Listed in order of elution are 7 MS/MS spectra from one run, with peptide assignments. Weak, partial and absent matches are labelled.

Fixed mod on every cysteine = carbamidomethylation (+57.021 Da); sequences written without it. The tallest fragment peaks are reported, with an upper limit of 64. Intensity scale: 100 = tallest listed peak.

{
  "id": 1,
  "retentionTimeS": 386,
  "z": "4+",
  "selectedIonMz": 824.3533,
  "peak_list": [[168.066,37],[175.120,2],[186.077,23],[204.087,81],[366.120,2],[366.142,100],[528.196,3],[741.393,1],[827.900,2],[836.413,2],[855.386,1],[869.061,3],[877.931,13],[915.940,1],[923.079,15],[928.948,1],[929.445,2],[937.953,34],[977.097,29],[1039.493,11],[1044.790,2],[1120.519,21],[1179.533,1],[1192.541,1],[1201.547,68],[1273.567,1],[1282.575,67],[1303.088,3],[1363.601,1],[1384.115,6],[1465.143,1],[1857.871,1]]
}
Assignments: -
Proposed peptides: unassigned
Observed mass: 3293.384 Da

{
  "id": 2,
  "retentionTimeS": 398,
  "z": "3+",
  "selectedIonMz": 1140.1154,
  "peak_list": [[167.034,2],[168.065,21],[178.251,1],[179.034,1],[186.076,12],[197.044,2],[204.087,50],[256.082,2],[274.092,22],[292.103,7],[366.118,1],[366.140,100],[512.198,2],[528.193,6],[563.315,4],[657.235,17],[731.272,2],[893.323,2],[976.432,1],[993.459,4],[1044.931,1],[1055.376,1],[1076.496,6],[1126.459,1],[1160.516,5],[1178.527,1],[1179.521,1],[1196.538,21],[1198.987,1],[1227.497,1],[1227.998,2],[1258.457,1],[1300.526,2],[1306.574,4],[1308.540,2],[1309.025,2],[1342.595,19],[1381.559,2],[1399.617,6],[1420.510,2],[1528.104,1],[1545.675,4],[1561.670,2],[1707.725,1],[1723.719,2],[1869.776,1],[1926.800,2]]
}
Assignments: -
Proposed peptides: no peptide assigned
Observed mass: 3417.324 Da

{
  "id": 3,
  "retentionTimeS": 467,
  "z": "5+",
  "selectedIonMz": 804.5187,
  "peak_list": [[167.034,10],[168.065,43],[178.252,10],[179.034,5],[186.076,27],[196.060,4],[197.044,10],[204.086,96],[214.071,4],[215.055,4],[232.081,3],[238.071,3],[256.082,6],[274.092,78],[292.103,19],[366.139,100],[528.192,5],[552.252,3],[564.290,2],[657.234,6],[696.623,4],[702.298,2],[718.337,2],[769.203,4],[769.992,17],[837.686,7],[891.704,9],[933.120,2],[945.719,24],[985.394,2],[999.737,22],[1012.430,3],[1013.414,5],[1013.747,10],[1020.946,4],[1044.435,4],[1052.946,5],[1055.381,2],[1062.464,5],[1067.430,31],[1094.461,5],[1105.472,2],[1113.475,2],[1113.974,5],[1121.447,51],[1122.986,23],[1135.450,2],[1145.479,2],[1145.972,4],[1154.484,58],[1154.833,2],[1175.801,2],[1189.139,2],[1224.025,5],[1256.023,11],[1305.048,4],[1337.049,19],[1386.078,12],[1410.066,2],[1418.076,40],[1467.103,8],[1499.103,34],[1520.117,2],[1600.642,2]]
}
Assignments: -
Proposed peptides: not identified
Observed mass: 4017.557 Da

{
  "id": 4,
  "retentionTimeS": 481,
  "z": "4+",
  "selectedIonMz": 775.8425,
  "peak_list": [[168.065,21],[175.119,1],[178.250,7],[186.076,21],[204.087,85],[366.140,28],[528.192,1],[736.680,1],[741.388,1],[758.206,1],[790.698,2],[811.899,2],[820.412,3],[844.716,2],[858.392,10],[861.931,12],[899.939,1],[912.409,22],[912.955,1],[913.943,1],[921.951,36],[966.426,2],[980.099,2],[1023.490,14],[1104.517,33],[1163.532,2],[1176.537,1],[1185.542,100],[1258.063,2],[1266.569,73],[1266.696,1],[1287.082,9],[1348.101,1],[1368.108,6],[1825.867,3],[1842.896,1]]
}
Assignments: -
Proposed peptides: none found
Observed mass: 3099.341 Da

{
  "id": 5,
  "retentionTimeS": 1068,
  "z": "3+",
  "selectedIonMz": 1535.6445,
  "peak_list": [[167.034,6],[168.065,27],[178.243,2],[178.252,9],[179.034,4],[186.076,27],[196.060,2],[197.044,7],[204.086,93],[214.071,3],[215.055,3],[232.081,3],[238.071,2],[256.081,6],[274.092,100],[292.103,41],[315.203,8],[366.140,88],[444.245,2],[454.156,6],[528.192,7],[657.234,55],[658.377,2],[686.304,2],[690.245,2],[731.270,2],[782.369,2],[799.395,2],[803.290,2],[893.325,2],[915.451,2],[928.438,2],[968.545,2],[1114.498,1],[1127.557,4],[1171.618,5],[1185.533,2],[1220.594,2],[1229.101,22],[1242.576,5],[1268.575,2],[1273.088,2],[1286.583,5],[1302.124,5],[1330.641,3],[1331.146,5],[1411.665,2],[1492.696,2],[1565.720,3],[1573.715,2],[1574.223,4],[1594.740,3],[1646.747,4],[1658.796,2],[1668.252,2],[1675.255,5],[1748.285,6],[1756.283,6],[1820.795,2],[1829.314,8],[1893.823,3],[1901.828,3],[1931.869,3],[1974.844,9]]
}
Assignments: 168.07 ox HexNAc-2H2O, 186.08 ox HexNAc-H2O, 204.09 ox HexNAc, 274.09 ox NeuAc-H2O, 292.10 ox NeuAc, 315.20 y3, 366.14 ox HexHexNAc, 444.25 y4, 528.19 ox Hex2HexNAc, 657.23 ox HexHexNAcNeuAc, 658.38 y6, 686.30 b7, 782.37 b8-17, 799.40 b8, 928.44 b9, 968.55 y9, 1114.50 b11, 1127.56 Y0^2+, 1185.53 b12, 1229.10 Y1^2+, 1268.58 b13-18, 1286.58 b13, 1302.12 Y1+Fuc^2+, 1330.64 Y2^2+, 1331.15 Y2^2+ M+1, 1411.67 Y3^2+, 1492.70 Y4^2+, 1573.72 Y5^2+, 1574.22 Y5^2+ M+1
Proposed peptides:
1. ADGTVNQIEGEATPVN(HexNAc4Hex5Fuc1NeuAc2)LTEPAK (90%)
Mods: an N-glycan of composition HexNAc4Hex5Fuc1NeuAc2 on N16
Mass error: -6.8 ppm
Backbone bonds with an ion: 9 of 21
Observed mass: 4603.912 Da

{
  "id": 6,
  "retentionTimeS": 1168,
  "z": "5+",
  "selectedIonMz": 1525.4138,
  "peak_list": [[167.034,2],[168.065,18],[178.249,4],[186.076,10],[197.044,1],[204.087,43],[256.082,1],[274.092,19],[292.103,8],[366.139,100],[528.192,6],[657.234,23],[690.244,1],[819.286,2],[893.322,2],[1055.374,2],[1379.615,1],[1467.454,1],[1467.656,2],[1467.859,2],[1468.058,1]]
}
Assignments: -
Proposed peptides: none found
Observed mass: 7622.033 Da

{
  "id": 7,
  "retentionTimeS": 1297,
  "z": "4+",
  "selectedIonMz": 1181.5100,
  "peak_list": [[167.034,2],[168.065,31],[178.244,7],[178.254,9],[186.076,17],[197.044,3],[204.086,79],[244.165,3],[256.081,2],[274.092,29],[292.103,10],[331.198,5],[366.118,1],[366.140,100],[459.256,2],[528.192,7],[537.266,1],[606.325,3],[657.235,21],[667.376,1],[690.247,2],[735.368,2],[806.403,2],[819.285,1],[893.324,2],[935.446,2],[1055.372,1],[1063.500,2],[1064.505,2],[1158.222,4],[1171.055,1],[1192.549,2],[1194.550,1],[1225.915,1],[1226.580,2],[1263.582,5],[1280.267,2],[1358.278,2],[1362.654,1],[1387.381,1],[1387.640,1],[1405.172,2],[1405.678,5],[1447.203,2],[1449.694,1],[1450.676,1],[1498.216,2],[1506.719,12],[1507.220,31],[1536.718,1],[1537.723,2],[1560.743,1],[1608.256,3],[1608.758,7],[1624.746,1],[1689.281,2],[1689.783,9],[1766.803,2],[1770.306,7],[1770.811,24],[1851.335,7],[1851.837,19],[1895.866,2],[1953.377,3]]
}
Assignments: 168.07 ox HexNAc-2H2O, 186.08 ox HexNAc-H2O, 204.09 ox HexNAc, 244.17 y2, 274.09 ox NeuAc-H2O, 292.10 ox NeuAc, 331.20 y3, 366.14 ox HexHexNAc, 459.26 y4, 528.19 ox Hex2HexNAc, 537.27 b5-17, 606.33 y5, 657.24 ox HexHexNAcNeuAc, 667.38 b6, 735.37 y6, 806.40 y7, 935.45 y8, 1063.50 y9, 1064.51 y9 M+1, 1192.55 y10, 1263.58 y11, 1362.65 y12, 1405.17 Y0^2+, 1405.68 Y0^2+ M+1, 1449.69 y13, 1506.72 Y1^2+, 1507.22 Y1^2+ M+1, 1536.72 y14, 1537.72 y14 M+1, 1608.26 Y2^2+, 1608.76 Y2^2+ M+1, 1689.28 Y3^2+, 1766.80 y16, 1770.31 Y4^2+, 1770.81 Y4^2+ M+1, 1851.34 Y5^2+, 1851.84 Y5^2+ M+1
Proposed peptides:
1. LPTQN(HexNAc4Hex5NeuAc1)ITFQTESSVAEQEAEFQSPK (90%)
Mods: an N-glycan of composition HexNAc4Hex5NeuAc1 on N5
Mass error: -2.4 ppm
Backbone bonds with an ion: 15 of 24
Observed mass: 4722.011 Da

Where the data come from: Taxon: Homo sapiens. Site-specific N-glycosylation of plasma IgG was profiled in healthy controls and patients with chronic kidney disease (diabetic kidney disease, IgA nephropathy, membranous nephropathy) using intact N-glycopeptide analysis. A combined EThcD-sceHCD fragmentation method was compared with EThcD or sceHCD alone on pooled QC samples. Sample details: material: blood plasma IgG; clinical group: healthy control. The protein sample was treated with trypsin for digestion. Spectra were recorded on Orbitrap Fusion Lumos using HCD fragmentation.